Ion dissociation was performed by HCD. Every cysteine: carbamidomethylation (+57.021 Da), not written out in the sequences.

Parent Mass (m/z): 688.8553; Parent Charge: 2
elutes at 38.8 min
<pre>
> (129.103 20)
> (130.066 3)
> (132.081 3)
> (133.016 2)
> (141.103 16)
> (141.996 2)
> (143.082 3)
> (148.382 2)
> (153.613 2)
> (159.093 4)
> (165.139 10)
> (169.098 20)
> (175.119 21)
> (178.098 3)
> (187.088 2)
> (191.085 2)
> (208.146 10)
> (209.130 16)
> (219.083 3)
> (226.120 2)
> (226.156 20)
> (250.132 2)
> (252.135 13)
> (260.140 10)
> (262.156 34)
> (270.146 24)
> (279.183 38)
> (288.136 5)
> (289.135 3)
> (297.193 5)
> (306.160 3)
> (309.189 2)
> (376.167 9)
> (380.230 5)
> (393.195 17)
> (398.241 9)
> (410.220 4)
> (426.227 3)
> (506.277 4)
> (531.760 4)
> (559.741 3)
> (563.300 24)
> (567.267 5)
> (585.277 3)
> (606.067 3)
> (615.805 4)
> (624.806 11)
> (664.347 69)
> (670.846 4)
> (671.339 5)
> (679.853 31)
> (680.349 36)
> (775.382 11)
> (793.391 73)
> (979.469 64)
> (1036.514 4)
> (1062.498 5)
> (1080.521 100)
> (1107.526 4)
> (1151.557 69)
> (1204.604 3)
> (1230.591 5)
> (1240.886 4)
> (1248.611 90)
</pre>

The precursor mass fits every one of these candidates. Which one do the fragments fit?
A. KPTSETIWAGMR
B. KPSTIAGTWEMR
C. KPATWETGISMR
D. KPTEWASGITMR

C, namely KPATWETGISMR. Matched fragment ions of the b and y series: 6 for A, 6 for B, 15 for C and 7 for D.

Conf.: 99%
Labelled peaks:
* 175.119 = y(1) +R
* 306.160 = y(2) +M
* 393.195 = y(3) +S
* 506.277 = y(4) +I
* 563.300 = y(5) +G
* 664.347 = y(6) +T
* 793.391 = y(7) +E
* 979.469 = y(8) +W
* 1080.521 = y(9) +T
* 1151.557 = y(10) +A
* 1248.611 = y(11) +P
* 624.806 = y(11)++
* 226.156 = b(2) +KP
* 297.193 = b(3) +A
* 398.241 = b(4) +T
* 289.135 = y(2)-NH3
* 376.167 = y(3)-NH3
* 775.382 = y(7)-H2O
* 531.760 = y(9)-H2O++
* 1230.591 = y(11)-H2O
* 615.805 = y(11)-H2O++
* 208.146 = b(2)-H2O
* 209.130 = b(2)-NH3
* 279.183 = b(3)-H2O
* 380.230 = b(4)-H2O
* 679.853 = p-H2O++
* 680.349 = p-NH3++
* 141.103 = int(PA-CO)
* 169.098 = int(PA)
* 191.085 = int(SM-CO)
* 219.083 = int(SM)
* 252.135 = int(PAT-H2O)
* 260.140 = int(TW-CO)
* 270.146 = int(PAT)
* 288.136 = int(TW)
* 159.093 = W immonium